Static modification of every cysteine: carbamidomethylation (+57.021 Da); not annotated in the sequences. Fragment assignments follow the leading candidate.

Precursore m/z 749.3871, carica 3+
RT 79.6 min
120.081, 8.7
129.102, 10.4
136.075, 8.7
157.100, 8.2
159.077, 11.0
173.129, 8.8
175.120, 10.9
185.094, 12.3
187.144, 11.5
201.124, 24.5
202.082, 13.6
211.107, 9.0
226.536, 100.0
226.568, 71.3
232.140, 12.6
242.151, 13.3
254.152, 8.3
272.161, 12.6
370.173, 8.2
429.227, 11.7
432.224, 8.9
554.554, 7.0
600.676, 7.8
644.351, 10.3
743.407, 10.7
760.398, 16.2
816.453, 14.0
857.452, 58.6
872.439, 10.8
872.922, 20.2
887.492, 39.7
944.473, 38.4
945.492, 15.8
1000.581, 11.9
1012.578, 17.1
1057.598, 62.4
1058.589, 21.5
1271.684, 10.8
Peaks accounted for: 175.120 = y1 | 232.140 = y2 | 432.224 = y4 | 760.398 = y7 | 857.452 = y8 | 429.227 = y8^2 | 944.473 = y9 | 159.077 = b2 | 272.161 = b3 | 644.351 = b6 | 743.407 = b7 | 254.152 = b3-H2O
ID: TGIIQMVSSNASLSPSQIAEGR
Match confidence: probable, 90%
Elemental formula: C93H160N28O34S | Theoretical neutral mass: 2245.1372 Da | Precursor error: +1.0 ppm | Matched intensity: 28% | Neutral mass: 2245.139 Da | Order taken from the database: T1-G2, I4-M6, S8-L13, S16-I18, A19-E20

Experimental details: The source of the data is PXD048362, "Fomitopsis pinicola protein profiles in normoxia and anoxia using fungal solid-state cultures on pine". The sample analysed here came from Fomitopsis pinicola. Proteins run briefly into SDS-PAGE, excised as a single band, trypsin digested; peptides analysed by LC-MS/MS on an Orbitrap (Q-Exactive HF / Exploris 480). The sample was digested using trypsin. Recorded on Orbitrap Exploris 480.